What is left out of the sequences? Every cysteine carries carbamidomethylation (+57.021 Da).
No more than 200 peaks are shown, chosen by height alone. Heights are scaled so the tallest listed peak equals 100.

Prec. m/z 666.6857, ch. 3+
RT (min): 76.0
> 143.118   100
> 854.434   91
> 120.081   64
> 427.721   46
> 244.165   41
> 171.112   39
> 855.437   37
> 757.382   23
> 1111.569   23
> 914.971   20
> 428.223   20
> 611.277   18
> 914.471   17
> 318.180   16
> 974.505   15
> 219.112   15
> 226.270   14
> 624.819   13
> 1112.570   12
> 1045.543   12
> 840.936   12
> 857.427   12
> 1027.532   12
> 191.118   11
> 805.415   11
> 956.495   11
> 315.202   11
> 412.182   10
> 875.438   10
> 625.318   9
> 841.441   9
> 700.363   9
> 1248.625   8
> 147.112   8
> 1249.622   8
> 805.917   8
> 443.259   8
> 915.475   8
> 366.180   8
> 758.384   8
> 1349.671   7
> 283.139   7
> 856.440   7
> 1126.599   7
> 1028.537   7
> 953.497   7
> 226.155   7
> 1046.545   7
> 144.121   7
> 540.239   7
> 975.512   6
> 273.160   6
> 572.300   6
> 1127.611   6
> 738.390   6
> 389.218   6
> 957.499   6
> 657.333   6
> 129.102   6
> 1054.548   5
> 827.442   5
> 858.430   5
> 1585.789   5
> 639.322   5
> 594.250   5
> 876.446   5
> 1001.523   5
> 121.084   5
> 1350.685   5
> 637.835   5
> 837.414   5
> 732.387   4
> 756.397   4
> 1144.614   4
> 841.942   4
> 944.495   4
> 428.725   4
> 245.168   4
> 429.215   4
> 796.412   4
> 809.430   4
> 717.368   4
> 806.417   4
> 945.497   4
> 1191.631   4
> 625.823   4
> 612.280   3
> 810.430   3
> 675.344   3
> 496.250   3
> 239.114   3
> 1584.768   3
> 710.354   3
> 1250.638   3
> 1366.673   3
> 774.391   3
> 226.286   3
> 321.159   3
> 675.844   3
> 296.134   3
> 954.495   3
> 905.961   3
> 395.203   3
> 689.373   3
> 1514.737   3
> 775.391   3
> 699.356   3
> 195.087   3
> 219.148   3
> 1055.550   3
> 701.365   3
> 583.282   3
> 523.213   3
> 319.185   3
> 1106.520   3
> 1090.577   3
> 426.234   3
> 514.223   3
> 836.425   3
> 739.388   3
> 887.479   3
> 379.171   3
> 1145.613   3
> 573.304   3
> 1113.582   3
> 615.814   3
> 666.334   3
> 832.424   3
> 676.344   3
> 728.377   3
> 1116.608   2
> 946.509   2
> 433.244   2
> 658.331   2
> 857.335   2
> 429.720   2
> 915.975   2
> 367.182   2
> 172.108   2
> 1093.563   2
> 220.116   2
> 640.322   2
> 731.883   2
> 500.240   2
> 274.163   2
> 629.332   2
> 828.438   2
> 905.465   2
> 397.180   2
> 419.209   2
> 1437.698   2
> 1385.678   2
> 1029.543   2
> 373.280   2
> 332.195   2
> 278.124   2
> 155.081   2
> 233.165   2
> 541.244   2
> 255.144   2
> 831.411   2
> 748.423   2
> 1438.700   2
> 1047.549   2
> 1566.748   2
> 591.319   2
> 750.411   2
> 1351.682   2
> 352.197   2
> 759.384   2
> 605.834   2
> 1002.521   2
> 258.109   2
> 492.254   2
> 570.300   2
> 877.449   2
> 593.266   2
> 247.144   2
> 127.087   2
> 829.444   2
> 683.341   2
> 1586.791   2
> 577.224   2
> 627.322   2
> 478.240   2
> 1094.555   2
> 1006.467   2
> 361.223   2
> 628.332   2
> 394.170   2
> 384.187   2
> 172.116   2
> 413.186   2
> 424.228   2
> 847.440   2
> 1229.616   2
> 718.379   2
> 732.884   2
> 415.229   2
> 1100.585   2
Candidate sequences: {"AVFAFLTHGTVPGQEQAPK": 0.99}
Mods: none; Calculated mass: 1997.0371 Da; Matched intensity: 77%; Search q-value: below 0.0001; Protein: TROVE domain-containing protein (CHLRE_17g725750v5, A0A2K3CQL0); Protein positions: 348-366; Taxon: Chlamydomonas reinhardtii; Observed mass: 1997.035 Da; Order taken from the database: A1-V2
Peak assignments: 147.112 -> y1+, 244.165 -> y2+, 315.202 -> y3+, 443.259 -> y4+, 572.300 -> y5+, 700.363 -> y6+, 757.382 -> y7+, 854.434 -> y8+, 427.721 -> y8++, 953.497 -> y9+, 1054.548 -> y10+, 1111.569 -> y11+, 1248.625 -> y12+, 624.819 -> y12++, 1349.671 -> y13+, 675.344 -> y13++, 731.883 -> y14++, 805.415 -> y15++, 840.936 -> y16++, 914.471 -> y17++, 171.112 -> b2+, 318.180 -> b3+, 389.218 -> b4+, 750.411 -> b7+, 887.479 -> b8+, 944.495 -> b9+, 1045.543 -> b10+, 1144.614 -> b11+, 129.102 -> y1-H2O+, 226.155 -> y2-H2O+, 426.234 -> y4-NH3+, 683.341 -> y6-NH3+, 836.425 -> y8-H2O+, 837.414 -> y8-NH3+, 419.209 -> y8-NH3++, 1093.563 -> y11-H2O+, 615.814 -> y12-H2O++, 796.412 -> y15-H2O++, 832.424 -> y16-NH3++, 905.465 -> y17-H2O++, 905.961 -> y17-NH3++, 1027.532 -> b10-H2O+, 1126.599 -> b11-H2O+, 143.118 -> a2+, 361.223 -> a4+, 127.087 -> int(PG-CO), 155.081 -> int(PG), 191.118 -> int(FA-CO), 195.087 -> int(HG), 219.112 -> int(FA), 219.148 -> int(VF-CO), 239.114 -> int(TH), 247.144 -> int(VF), 258.109 -> int(QE), 278.124 -> int(THG-H2O), 283.139 -> int(PGQ), 296.134 -> int(THG), 332.195 -> int(AFL), 352.197 -> int(LTH), 366.180 -> int(FAF), 395.203 -> int(HGTV), 397.180 -> int(THGT), 412.182 -> int(PGQE), 433.244 -> int(AFLT), 540.239 -> int(PGQEQ), 611.277 -> int(PGQEQA), 120.081 -> imm(F), 121.084 -> imm(F) 13C, 144.121 -> a2+ 13C, 172.116 -> b2+ 13C, 220.116 -> int(FA) 13C, 245.168 -> y2+ 13C, 319.185 -> b3+ 13C, 367.182 -> int(FAF) 13C, 413.186 -> int(PGQE) 13C, 428.223 -> y8++ 13C, 428.725 -> y8++ 13C2, 541.244 -> int(PGQEQ) 13C, 573.304 -> y5+ 13C, 612.280 -> int(PGQEQA) 13C, 625.318 -> y12++ 13C, 625.823 -> y12++ 13C2, 675.844 -> y13++ 13C, 676.344 -> y13++ 13C2, 701.365 -> y6+ 13C, 758.384 -> y7+ 13C, 759.384 -> y7+ 13C2, 805.917 -> y15++ 13C, 806.417 -> y15++ 13C2, 841.441 -> y16++ 13C, 841.942 -> y16++ 13C2, 855.437 -> y8+ 13C, 856.440 -> y8+ 13C2, 914.971 -> y17++ 13C, 915.475 -> y17++ 13C2, 915.975 -> y17++ 13C3, 945.497 -> b9+ 13C, 954.495 -> y9+ 13C, 1028.537 -> b10-H2O+ 13C, 1029.543 -> b10-H2O+ 13C2, 1046.545 -> b10+ 13C, 1047.549 -> b10+ 13C2, 1055.550 -> y10+ 13C, 1112.570 -> y11+ 13C, 1113.582 -> y11+ 13C2, 1127.611 -> b11-H2O+ 13C, 1145.613 -> b11+ 13C, 1249.622 -> y12+ 13C, 1350.685 -> y13+ 13C, 1351.682 -> y13+ 13C2

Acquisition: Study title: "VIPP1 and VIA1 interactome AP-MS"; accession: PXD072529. Species in the dataset: Synechocystis sp. PCC 6803 and Chlamydomonas reinhardtii. Proteins were digested with trypsin. Fragmentation method: HCD.